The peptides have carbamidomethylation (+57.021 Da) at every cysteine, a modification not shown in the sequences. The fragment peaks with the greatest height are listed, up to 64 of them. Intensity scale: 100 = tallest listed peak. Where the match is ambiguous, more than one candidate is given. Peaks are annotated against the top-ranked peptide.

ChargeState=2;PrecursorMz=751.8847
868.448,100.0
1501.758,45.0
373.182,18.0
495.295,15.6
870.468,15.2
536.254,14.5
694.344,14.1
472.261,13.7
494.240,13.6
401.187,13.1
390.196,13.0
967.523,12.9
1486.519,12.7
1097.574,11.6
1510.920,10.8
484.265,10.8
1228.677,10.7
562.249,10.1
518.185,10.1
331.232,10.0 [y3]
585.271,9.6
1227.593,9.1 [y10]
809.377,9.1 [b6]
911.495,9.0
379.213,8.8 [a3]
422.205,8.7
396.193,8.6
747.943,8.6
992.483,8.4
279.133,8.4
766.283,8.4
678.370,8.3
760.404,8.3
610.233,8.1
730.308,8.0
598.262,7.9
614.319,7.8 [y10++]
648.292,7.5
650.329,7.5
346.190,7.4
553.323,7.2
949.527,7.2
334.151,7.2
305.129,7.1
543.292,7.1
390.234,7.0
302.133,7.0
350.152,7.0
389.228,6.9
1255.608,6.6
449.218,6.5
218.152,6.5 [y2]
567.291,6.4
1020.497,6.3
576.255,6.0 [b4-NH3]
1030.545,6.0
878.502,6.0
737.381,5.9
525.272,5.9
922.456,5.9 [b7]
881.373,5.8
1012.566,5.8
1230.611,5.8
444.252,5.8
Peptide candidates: {"KFMWSEISYLAK": "fairly confident"}
Modifications: none | Molecular formula: C72H107N15O18S | Intensity explained: 9% | Bond coverage: 5 of 11 | Order taken from the database: K1-F2, M3-E6, S8-Y9, A11-K12

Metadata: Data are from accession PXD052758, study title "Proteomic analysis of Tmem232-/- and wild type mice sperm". Species of origin: Mus musculus. The sample: material: sperm from caudal epididymis; time: 8 weeks old; multiplexed genotypes: Tmem232 knockout and wild type. Digest: trypsin. The instrument in this experiment was timsTOF Pro. Multiply charged fragments may be listed at their singly charged m/z, since the data were charge-deconvoluted.